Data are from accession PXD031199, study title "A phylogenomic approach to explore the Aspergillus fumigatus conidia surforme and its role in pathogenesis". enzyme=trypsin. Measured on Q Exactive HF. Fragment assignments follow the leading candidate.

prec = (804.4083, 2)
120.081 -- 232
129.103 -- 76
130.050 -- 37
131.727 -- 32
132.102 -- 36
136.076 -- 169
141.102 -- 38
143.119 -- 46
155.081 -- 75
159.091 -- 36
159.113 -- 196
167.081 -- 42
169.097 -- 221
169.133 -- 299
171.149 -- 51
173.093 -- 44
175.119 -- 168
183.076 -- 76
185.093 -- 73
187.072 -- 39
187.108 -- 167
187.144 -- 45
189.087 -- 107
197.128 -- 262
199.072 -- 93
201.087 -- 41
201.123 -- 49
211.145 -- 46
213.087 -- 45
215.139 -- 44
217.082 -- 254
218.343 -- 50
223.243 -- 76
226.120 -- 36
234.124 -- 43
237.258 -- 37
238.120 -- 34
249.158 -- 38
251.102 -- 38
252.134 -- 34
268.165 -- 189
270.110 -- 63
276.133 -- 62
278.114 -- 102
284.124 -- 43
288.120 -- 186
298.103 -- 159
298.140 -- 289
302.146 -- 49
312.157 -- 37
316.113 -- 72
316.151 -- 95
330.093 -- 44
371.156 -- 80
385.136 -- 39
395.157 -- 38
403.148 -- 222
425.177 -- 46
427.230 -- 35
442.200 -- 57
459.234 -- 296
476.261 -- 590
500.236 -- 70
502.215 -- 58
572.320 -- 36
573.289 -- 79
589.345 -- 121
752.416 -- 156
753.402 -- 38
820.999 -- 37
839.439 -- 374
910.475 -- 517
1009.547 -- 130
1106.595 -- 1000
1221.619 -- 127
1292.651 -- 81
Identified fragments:
175.119  y1
476.261  y4
589.345  y5
752.416  y6
839.439  y7
910.475  y8
1009.547  y9
1106.595  y10
1221.619  y11
1292.651  y12
187.108  b2
316.151  b3
502.215  b5
459.234  y4-NH3
572.320  y5-NH3
169.097  b2-H2O
298.140  b3-H2O
159.113  a2
155.081  internal PG
169.133  internal PV-CO
173.093  internal EA-CO
183.076  internal EA-H2O
185.093  internal DP-CO
187.072  internal AD
189.087  internal SE-CO
197.128  internal PV
199.072  internal SE-H2O
201.087  internal EA
211.145  internal LP
213.087  internal DP
217.082  internal SE
251.102  internal SY
268.165  internal PVA
270.110  internal SEA-H2O
284.124  internal ADP
288.120  internal SEA
298.103  internal EAD-H2O
312.157  internal DPV
316.113  internal EAD
403.148  internal SEAD
120.081  imm F
136.076  imm Y
Sequences that fit:
1. VSEADPVASYLPGFR | 0.99
Formula: C73H110N18O23
Calculated monoisotopic mass: 1606.7991 Da
Mass error: +1.8 ppm
Explained intensity: 82%
Cleavages seen: 11 of 14
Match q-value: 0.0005
Source protein: Ubiquitin 3 binding protein But2 C-terminal domain-containing protein (AFUA_2G12680, Q4X0Q4)
Position in protein: 36-50
Observed mass: 1606.802 Da
Order not fixed by the main ion series: V1-S2, P12-F14